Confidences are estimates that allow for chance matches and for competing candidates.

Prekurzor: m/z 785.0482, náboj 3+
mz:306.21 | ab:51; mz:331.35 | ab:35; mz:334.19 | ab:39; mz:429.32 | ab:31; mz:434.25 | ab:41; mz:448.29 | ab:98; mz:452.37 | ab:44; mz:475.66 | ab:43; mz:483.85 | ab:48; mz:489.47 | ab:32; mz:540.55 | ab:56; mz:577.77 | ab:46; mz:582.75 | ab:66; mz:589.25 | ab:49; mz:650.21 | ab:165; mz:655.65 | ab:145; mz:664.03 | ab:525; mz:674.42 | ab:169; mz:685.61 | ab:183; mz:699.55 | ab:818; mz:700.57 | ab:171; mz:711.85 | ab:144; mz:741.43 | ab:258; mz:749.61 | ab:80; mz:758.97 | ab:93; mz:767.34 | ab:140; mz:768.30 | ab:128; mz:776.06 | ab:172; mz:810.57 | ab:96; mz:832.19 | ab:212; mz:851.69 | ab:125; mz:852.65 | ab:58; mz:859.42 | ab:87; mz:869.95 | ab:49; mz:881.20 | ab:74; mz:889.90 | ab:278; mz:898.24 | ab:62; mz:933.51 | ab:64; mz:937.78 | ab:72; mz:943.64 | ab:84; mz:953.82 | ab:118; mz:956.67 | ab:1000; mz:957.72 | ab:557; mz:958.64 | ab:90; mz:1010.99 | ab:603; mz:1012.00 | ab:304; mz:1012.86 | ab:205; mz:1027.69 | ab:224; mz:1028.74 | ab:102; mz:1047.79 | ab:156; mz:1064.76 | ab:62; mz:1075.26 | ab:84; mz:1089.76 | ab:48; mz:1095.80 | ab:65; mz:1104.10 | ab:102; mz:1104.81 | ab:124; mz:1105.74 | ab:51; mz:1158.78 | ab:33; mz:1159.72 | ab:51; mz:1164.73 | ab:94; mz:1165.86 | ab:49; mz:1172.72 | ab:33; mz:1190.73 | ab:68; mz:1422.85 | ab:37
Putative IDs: {"[+57.0215]-FENKDANGQQHAPGWGLDALK": "80%"}
Annotated peaks:
331.35  y3+
859.42  y8+
956.67  y9+
1027.69  y10+
1164.73  y11+
582.75  y11++
832.19  y16++
889.90  y17++
953.82  y18++
1010.99  y19++
1075.26  y20++
334.19  b2+
448.29  b3+
933.51  b8+
664.03  b11++
699.55  b12++
898.24  b16++
1047.79  b19++
1104.10  b20++
429.32  y4-NH3+
767.34  b14-H2O++
306.21  a2+
674.42  b5-NH3+ or y19+++
957.72  y9+ M+1
1028.74  y10+ M+1
1165.86  y11+ M+1

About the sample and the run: This sample is of Staphylococcus aureus subsp. aureus str. Newman origin. The proteins underwent trypsin digestion. Fragment masses are of low resolution, good to about 0.5 m/z.